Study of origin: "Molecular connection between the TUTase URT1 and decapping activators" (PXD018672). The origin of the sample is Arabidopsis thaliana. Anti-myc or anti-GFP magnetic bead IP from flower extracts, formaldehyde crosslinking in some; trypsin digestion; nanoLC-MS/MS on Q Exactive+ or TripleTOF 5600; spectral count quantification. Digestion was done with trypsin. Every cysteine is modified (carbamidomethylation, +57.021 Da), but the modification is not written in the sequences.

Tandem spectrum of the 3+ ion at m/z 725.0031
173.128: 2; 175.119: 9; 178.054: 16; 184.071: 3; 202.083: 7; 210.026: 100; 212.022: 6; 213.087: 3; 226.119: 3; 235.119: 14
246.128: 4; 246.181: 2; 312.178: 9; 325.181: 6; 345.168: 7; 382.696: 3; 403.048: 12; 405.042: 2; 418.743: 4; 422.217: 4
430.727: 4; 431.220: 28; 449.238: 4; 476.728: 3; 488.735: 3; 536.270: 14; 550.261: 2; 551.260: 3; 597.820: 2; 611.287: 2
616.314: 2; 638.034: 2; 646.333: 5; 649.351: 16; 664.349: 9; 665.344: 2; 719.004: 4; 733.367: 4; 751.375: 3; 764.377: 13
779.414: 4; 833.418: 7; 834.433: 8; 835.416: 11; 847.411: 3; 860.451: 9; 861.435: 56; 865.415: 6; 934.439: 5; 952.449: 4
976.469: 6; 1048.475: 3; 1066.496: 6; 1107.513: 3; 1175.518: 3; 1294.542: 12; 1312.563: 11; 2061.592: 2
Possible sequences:
  HPQSTLSNSNMDPN[+0.9840]LSHHR 0.99
Formula: C88H137N31O32S; Share of listed intensity explained: 59%; Residues whose order the peaks leave open: H1-P2, Q3-T5
Fragment assignments:
y(1) 175.119
internal SN-H2O 184.071
internal SN 202.083
internal DP 213.087
internal PQ 226.119
b(2) 235.119
y(2) 312.178
y(5)^2+ 325.181
b(3)-H2O 345.168
y(6)^2+ 382.696
y(7)-H2O^2+ 422.217
y(7)^2+ 431.220
y(3) 449.238
b(9)^2+ 476.728
y(8)^2+ 488.735
y(4) 536.270
internal PN[+0.9840]LSH 550.261
b(5) 551.260
b(6)-H2O 646.333
y(5) 649.351
b(6) 664.349
precursor-H2O^3+ 719.004
b(7)-H2O 733.367
b(7) 751.375
y(6) 764.377
b(8)-H2O 847.411
y(7) 861.435
b(8) 865.415
b(9)-H2O 934.439
b(9) 952.449
y(8) 976.469
b(10)-H2O 1048.475
b(10) 1066.496
y(9) 1107.513
b(12)-H2O 1294.542
b(12) 1312.563